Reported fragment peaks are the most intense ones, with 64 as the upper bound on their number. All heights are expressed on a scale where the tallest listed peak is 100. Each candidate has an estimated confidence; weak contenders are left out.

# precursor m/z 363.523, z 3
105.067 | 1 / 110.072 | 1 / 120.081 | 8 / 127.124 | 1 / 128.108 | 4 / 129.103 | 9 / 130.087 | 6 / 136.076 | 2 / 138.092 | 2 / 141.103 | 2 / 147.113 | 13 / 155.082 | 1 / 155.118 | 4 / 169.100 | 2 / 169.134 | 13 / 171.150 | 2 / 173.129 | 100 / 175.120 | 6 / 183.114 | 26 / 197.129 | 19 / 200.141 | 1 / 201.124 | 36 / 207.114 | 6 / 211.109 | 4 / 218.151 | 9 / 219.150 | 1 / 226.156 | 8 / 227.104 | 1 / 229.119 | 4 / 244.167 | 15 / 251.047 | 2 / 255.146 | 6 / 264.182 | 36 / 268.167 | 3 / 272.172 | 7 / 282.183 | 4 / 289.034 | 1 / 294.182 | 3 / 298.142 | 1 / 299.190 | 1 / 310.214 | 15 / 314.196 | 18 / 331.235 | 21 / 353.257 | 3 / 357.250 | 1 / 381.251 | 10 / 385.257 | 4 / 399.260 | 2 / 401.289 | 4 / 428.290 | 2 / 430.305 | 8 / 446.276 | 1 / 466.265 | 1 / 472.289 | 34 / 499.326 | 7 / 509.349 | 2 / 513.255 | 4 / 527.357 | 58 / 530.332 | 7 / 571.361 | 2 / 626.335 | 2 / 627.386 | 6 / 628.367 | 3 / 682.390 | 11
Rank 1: SFDLISHNR
Assignment confidence: toss-up, 60%
Lower-ranked matches: YDSQKTFAK isolated at M+1 (long shot, 5%)
Neutral mass: 1087.547 Da
Fragment assignments (first sequence):
immonium H: 110.072
immonium F: 120.081
y1: 175.120
a2: 207.114
y4: 513.255
y5: 626.335

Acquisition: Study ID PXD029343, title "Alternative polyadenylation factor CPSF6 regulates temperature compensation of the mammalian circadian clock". The biological material was derived from Homo sapiens. Experimental condition: strain: U-2 OS; material: cells. Digestion enzyme: trypsin. Instrument: Q Exactive HF (fragmentation by HCD).